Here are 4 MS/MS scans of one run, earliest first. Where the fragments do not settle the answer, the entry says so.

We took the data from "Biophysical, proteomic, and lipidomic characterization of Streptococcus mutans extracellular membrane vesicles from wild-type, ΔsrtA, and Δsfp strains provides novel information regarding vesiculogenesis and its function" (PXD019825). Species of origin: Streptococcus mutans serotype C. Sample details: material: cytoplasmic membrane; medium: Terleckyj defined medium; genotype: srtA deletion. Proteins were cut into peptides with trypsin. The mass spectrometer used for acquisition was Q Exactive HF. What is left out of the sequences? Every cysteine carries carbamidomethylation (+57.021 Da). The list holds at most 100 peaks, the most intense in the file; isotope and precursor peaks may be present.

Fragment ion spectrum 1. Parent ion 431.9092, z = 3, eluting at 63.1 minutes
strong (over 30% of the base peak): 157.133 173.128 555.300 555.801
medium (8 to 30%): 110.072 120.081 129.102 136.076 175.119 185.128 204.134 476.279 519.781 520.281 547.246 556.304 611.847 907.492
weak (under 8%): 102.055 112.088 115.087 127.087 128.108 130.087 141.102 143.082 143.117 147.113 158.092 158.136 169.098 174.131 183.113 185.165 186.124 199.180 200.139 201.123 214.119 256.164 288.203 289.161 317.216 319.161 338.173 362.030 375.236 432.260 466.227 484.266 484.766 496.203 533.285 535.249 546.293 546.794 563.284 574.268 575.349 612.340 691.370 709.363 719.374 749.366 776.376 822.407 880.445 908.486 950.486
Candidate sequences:
#1 ALAAAGLEVTSIR plus a sodium ion in place of a proton (+21.982 Da), site not determined 90%
Species: Streptococcus mutans
Measured neutral mass: 1292.706 Da
Matched peaks: 175.119 -> y1; 288.203 -> y2; 375.236 -> y3; 476.279 -> y4; 575.349 -> y5; 484.266 -> y9²⁺; 519.781 -> y10²⁺; 555.300 -> y11²⁺; 611.847 -> y12²⁺; 185.128 -> b2; 256.164 -> b3; 719.374 -> b8; 158.092 -> y1-NH3; 709.363 -> y6-NH3; 950.486 -> y9-NH3; 546.293 -> y11-H2O²⁺; 157.133 -> a2; 691.370 -> a8; 115.087 -> int. AA-CO; 143.082 -> int. AA; 173.128 -> int. VT-CO; 183.113 -> int. VT-H2O; 201.123 -> int. VT; 214.119 -> int. AAA; 112.088 -> R-NH3 immonium; 158.136 -> a2 M+1; 174.131 -> int. VT-CO M+1; 484.766 -> y9²⁺ M+1; 520.281 -> y10²⁺ M+1; 546.794 -> y11-H2O²⁺ M+1; 555.801 -> y11²⁺ M+1; 556.304 -> y11²⁺ M+2

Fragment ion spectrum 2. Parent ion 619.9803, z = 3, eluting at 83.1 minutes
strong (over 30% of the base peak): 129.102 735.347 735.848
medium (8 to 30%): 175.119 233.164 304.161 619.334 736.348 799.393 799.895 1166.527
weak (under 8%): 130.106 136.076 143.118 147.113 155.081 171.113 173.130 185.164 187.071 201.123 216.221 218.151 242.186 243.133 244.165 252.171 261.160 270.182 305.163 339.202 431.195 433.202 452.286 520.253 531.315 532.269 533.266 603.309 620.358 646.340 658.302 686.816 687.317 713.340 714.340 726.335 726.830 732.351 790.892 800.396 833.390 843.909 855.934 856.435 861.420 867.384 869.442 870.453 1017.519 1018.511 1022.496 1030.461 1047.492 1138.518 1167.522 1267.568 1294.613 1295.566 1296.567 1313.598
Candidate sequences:
#1 FLKPGFEAITEAVEER with a sodium ion in place of a proton (+21.982 Da); the site is not settled 90%
Species: Streptococcus mutans
Measured neutral mass: 1856.919 Da
Matched peaks: 175.119 -> y1; 304.161 -> y2; 433.202 -> y3; 532.269 -> y4; 603.309 -> y5; 732.351 -> y6; 833.390 -> y7; 1017.519 -> y9; 658.302 -> y11²⁺; 686.816 -> y12²⁺; 735.347 -> y13²⁺; 799.393 -> y14²⁺; 533.266 -> y14³⁺; 855.934 -> y15²⁺; 261.160 -> b2; 726.335 -> y13-H2O²⁺; 233.164 -> a2; 143.118 -> int. AV-CO; 155.081 -> int. PG; 171.113 -> int. AV; 242.186 -> int. LK; 305.163 -> y2 M+1; 687.317 -> y12²⁺ M+1; 726.830 -> y13-H2O²⁺ M+1; 735.848 -> y13²⁺ M+1; 736.348 -> y13²⁺ M+2; 799.895 -> y14²⁺ M+1; 800.396 -> y14²⁺ M+2; 856.435 -> y15²⁺ M+1

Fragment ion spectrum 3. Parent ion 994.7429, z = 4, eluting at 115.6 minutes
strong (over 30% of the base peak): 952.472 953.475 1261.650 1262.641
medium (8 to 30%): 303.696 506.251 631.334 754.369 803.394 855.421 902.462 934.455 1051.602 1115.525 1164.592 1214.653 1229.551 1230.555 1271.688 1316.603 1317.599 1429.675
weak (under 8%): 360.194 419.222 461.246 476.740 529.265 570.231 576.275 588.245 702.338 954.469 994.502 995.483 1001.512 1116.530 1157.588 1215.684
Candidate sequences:
#1 SPGSSIKPLLAYGPAIDQGLMGSSSMLSNYPTTFSSGQK picked at isotope +1 90%
Species: Streptococcus mutans
Measured neutral mass: 3974.942 Da (M+1 peak)
Order taken from the database: S1-I6, K7-A11, P14-S24, S25-M26, T33-F34, S36-K39
Matched peaks: 419.222 -> y4; 506.251 -> y5; 754.369 -> y7; 855.421 -> y8; 952.472 -> y9; 476.740 -> y9²⁺; 1115.525 -> y10; 1229.551 -> y11; 1316.603 -> y12; 1429.675 -> y13; 529.265 -> b6; 1051.602 -> b11; 1214.653 -> b12; 1271.688 -> b13; 1164.592 -> b24²⁺; 934.455 -> y9-H2O; 953.475 -> y9 M+1; 1116.530 -> y10 M+1; 1230.555 -> y11 M+1; 1317.599 -> y12 M+1

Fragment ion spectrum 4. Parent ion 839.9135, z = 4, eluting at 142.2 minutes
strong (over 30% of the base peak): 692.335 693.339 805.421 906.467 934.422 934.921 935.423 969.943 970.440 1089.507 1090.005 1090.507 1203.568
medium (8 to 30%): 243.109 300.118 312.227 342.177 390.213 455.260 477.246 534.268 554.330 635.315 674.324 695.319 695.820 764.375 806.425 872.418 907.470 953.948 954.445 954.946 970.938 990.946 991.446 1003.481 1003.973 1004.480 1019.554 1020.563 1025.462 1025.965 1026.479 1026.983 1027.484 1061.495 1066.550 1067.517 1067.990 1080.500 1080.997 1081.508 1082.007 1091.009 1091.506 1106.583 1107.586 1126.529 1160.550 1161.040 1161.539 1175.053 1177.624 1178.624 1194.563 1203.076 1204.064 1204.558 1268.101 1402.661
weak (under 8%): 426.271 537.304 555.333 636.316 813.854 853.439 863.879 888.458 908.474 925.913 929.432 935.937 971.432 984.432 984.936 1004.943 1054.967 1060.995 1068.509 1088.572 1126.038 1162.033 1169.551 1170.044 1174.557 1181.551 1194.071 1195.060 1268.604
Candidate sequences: no reliable match
Measured neutral mass: 3355.625 Da